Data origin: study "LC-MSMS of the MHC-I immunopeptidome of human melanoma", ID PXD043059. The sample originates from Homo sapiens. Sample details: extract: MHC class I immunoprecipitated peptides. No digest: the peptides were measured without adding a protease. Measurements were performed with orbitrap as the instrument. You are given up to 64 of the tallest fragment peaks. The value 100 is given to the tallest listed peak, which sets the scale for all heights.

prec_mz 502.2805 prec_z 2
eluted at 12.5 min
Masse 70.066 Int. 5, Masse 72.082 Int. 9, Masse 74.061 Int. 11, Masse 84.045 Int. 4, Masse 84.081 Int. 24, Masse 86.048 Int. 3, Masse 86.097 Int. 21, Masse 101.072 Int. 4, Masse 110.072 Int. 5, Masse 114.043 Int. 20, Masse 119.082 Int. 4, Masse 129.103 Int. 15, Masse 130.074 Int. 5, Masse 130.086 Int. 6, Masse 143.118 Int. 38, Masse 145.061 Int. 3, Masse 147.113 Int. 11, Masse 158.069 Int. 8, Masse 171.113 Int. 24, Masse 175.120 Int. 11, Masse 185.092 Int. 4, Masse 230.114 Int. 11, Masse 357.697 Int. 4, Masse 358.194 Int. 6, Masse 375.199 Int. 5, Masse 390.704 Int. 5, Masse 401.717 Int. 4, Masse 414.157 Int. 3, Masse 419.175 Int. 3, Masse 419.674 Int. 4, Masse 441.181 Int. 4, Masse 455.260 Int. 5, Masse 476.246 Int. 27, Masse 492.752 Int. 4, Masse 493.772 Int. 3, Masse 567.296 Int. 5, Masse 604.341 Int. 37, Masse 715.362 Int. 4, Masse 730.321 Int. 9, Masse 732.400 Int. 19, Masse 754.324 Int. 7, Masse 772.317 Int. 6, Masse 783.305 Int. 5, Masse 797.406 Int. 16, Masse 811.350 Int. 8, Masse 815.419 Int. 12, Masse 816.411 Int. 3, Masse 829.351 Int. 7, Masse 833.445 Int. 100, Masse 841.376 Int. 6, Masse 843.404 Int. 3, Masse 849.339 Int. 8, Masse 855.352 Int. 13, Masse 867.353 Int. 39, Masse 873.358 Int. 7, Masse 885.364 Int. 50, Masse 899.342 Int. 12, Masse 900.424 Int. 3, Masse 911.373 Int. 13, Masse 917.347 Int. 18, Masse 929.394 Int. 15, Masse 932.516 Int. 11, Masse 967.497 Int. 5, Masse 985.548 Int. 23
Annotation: 175.12 is y1 +R; 375.20 is y3 +AE; 476.25 is y4 +T; 604.34 is y5 +K; 732.40 is y6 +Q; 833.45 is y7 +T; 932.52 is y8 +V; 171.11 is b2 +AV; 230.11 is y4-NH3^2+; 357.70 is y6-H2O^2+; 358.19 is y6-NH3^2+; 143.12 is a2; 493.77 is p-NH3^2+; 72.08 is Imm-V; 74.06 is Imm-T; 84.05 is Imm-E-H2O; 84.08 is Imm-K-NH3; 101.07 is Imm-Q
Sequences that fit:
1. AVTQKTAER (almost certain)
Chemical formula: C41H74N14O15 | Calculated monoisotopic mass: 1002.5458 Da | Bonds covered: 7 of 8 | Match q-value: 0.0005 | Protein match: Exocyst complex component 7 (EXOC7, Q9UPT5) | Residues: 598-606 | Observed mass: 1002.546 Da | Residues the ladder does not order: A7-E8